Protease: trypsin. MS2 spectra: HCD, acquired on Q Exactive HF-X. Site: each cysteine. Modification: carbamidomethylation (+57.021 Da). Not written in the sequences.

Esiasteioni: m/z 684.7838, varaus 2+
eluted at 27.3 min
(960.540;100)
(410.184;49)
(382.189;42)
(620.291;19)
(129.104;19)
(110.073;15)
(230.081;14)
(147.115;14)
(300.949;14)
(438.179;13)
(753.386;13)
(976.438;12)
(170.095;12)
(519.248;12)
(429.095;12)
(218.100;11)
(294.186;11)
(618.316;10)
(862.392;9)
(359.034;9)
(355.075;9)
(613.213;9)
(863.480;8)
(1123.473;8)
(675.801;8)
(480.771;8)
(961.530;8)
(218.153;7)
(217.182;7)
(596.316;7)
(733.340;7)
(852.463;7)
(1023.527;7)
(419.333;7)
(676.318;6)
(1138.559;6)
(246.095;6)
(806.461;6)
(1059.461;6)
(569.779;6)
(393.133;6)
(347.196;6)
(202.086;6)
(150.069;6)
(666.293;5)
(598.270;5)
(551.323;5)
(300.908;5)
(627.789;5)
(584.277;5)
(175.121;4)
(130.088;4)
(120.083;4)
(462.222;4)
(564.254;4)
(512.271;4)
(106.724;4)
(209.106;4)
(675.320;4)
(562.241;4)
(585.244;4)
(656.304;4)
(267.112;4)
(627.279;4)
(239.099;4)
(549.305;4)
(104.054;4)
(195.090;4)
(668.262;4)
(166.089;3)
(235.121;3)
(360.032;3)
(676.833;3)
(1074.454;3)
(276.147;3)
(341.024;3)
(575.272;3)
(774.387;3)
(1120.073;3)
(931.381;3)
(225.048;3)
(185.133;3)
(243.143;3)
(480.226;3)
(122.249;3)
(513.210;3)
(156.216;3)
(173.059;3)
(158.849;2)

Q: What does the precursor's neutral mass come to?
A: First m/z − 1.00728, then × 2: 1367.553 Da.

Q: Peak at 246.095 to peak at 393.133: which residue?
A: A gap of 147.038 fits methionine (M) with oxidation, residue mass 147.035.

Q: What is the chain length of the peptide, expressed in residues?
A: 12 amino acid residues.

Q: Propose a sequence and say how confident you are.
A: NMM[Oxidation]NEDVGDEAK
Certainty: 99%

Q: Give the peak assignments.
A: 129.104 y1-H2O, 147.115 y1, 976.438 y9, 519.248 y5, 218.100 a2, 618.316 y6, 862.392 y8, 1123.473 y10, 218.153 y2, 733.340 y7, 246.095 b2, 393.133 b3, 347.196 y3, 130.088 y1-NH3, 462.222 y4, 562.241 y10 2+, 104.054 imm M